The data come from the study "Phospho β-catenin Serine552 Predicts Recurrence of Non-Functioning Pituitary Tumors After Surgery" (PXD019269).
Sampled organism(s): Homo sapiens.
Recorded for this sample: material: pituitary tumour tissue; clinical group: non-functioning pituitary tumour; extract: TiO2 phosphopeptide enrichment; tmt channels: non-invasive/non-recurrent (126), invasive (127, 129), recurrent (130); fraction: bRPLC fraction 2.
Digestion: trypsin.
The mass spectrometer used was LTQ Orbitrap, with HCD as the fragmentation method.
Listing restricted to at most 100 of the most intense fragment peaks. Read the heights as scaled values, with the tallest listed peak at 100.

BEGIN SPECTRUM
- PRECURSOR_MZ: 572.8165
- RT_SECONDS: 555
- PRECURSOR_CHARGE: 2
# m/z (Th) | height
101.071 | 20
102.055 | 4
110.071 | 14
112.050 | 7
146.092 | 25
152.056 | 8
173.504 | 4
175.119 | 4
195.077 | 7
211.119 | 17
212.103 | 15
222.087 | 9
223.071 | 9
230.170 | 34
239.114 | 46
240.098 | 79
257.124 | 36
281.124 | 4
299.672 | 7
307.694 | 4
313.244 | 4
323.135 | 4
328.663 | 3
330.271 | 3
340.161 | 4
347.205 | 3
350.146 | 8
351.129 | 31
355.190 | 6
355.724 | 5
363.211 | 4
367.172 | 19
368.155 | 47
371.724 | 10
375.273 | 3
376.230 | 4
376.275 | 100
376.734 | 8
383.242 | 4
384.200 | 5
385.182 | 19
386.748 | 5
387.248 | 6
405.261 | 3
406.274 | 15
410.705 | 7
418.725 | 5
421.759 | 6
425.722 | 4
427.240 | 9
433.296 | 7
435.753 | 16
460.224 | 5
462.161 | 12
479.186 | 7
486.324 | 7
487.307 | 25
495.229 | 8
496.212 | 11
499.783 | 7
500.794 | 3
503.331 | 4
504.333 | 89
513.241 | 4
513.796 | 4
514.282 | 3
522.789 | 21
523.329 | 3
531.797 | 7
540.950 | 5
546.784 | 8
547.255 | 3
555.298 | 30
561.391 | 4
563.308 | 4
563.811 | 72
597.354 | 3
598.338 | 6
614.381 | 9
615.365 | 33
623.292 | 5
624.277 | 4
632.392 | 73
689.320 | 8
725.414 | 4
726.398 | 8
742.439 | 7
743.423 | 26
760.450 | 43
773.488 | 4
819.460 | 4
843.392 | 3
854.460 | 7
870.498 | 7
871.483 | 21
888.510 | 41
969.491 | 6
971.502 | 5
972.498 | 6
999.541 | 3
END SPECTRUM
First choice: QQQQQQK[TMT6plex]
Confidence in the match: 99%
PTMs: a TMT 6/10/11-plex tag on K7
Chemical formula: C44[13C]4H82N15[15N]O16
Precursor neutral mass: 1143.618 Da
Residues the ladder does not order: none
Ion assignments:
a1+	101.07
whole tag	230.17
b2-H2O+	239.11
b2-NH3+	240.10
b2+	257.12
b3-H2O+	367.17
b3-NH3+	368.16
y1+	376.28
b3+	385.18
y2-H2O+	486.32
y2-NH3+	487.31
b4-H2O+	495.23
b4-NH3+	496.21
y2+	504.33
b4+	513.24
prec-H2O++	563.81
y3-H2O+	614.38
y3-NH3+	615.37
b5-H2O+	623.29
b5-NH3+	624.28
y3+	632.39
y4-H2O+	742.44
y4-NH3+	743.42
y4+	760.45
y5-NH3+	871.48
y5+	888.51
y6-NH3+	999.54